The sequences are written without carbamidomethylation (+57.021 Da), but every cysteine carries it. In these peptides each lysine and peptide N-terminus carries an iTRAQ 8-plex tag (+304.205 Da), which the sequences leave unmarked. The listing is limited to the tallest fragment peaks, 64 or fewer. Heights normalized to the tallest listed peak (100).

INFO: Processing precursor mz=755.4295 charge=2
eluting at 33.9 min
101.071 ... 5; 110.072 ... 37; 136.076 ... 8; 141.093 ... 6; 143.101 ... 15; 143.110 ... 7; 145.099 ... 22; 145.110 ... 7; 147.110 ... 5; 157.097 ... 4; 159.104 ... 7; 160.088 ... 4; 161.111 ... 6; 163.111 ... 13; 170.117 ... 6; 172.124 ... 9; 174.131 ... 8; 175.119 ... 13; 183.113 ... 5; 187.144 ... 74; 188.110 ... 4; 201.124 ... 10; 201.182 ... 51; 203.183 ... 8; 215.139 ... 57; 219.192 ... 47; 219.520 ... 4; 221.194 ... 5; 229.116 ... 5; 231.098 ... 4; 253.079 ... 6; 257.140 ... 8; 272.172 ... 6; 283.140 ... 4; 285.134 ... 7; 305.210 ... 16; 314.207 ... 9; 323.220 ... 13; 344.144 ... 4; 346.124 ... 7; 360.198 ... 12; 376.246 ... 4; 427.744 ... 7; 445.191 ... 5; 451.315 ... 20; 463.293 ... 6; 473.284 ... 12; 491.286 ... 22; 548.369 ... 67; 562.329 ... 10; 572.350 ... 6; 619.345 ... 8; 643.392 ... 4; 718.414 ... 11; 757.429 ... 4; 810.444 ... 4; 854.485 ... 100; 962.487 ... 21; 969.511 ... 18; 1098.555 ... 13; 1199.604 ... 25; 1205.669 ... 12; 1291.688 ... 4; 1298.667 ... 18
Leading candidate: WAGVEDPK
Match confidence: 0.98
Monoisotopic mass: 1508.8449 Da; Backbone bonds with an ion: 6 of 7; Protein's organism: Penaeus vannamei; Neutral mass: 1508.844 Da; Order not fixed by the main ion series: E5-D6
Fragment matches:
101.071 ... 5 <unknown>; 110.072 ... 37 <unknown>; 136.076 ... 8 <unknown>; 141.093 ... 6 <unknown>; 143.101 ... 15 <unknown>; 143.110 ... 7 <unknown>; 145.099 ... 22 <unknown>; 145.110 ... 7 <unknown>; 147.110 ... 5 <unknown>; 157.097 ... 4 <unknown>; 159.104 ... 7 <unknown>; 160.088 ... 4 <unknown>; 161.111 ... 6 <unknown>; 163.111 ... 13 <unknown>; 170.117 ... 6 <unknown>; 172.124 ... 9 <unknown>; 174.131 ... 8 <unknown>; 175.119 ... 13 <unknown>; 183.113 ... 5 <unknown>; 187.144 ... 74 <unknown>; 188.110 ... 4 <unknown>; 201.124 ... 10 <unknown>; 201.182 ... 51 <unknown>; 203.183 ... 8 <unknown>; 215.139 ... 57 <unknown>; 219.192 ... 47 <unknown>; 219.520 ... 4 <unknown>; 221.194 ... 5 <unknown>; 229.116 ... 5 <unknown>; 231.098 ... 4 <unknown>; 253.079 ... 6 <unknown>; 257.140 ... 8 <unknown>; 272.172 ... 6 <unknown>; 283.140 ... 4 <unknown>; 285.134 ... 7 <unknown>; 305.210 ... 16 <intact tag>; 314.207 ... 9 <unknown>; 323.220 ... 13 <unknown>; 344.144 ... 4 <unknown>; 346.124 ... 7 <unknown>; 360.198 ... 12 <unknown>; 376.246 ... 4 <unknown>; 427.744 ... 7 <unknown>; 445.191 ... 5 <unknown>; 451.315 ... 20 <y1>; 463.293 ... 6 <a1>; 473.284 ... 12 <unknown>; 491.286 ... 22 <b1>; 548.369 ... 67 <y2>; 562.329 ... 10 <b2>; 572.350 ... 6 <unknown>; 619.345 ... 8 <b3>; 643.392 ... 4 <unknown>; 718.414 ... 11 <b4>; 757.429 ... 4 <unknown>; 810.444 ... 4 <unknown>; 854.485 ... 100 <unknown>; 962.487 ... 21 <b6>; 969.511 ... 18 <unknown>; 1098.555 ... 13 <unknown>; 1199.604 ... 25 <unknown>; 1205.669 ... 12 <unknown>; 1291.688 ... 4 <unknown>; 1298.667 ... 18 <unknown>

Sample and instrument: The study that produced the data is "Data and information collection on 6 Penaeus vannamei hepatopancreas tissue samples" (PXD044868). This sample is of Penaeus vannamei origin. Experimental condition: material: hepatopancreas; treatment: white spot syndrome virus infection; time: 12 h post infection. Digestion: trypsin. Spectra were acquired on Q Exactive HF.